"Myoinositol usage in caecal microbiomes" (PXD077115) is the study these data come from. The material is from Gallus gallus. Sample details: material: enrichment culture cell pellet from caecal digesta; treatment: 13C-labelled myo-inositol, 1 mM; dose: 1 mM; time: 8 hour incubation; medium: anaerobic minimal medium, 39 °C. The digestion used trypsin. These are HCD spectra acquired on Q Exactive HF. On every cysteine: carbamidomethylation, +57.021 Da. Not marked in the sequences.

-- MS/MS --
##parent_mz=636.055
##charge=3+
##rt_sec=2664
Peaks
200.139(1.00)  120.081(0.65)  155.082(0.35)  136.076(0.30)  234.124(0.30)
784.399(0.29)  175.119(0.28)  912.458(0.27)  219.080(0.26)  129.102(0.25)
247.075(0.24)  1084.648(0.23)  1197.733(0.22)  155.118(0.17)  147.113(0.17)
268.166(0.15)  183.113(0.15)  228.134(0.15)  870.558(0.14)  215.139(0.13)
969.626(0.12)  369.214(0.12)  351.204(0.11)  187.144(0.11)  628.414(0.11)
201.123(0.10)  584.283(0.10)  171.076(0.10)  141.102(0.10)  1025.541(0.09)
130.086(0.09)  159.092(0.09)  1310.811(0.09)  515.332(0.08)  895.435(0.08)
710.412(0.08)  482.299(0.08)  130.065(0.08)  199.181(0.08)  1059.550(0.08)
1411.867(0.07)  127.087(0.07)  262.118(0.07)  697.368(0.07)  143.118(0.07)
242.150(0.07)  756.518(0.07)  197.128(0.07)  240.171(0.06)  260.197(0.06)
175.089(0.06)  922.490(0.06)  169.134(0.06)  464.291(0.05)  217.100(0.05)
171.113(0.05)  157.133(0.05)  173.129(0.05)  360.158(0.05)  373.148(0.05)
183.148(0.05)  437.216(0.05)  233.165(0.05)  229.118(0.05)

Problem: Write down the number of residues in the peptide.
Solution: 17 residues long.

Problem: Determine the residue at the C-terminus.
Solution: Arginine, R.

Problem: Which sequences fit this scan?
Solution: NIPGITLLDVNKLNLLR
Match probability: 99%
Next best: none found

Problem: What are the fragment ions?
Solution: 175.119 = y1+, 200.139 = a2+, 228.134 = b2+, 268.166 = internal-IPG, 369.214 = internal-PGIT, 482.299 = internal-PGITL, 515.332 = y4+, 628.414 = y5+, 870.558 = y7+, 969.626 = y8+, 1084.648 = y9+, 1197.733 = y10+, 1310.811 = y11+, 1411.867 = y12+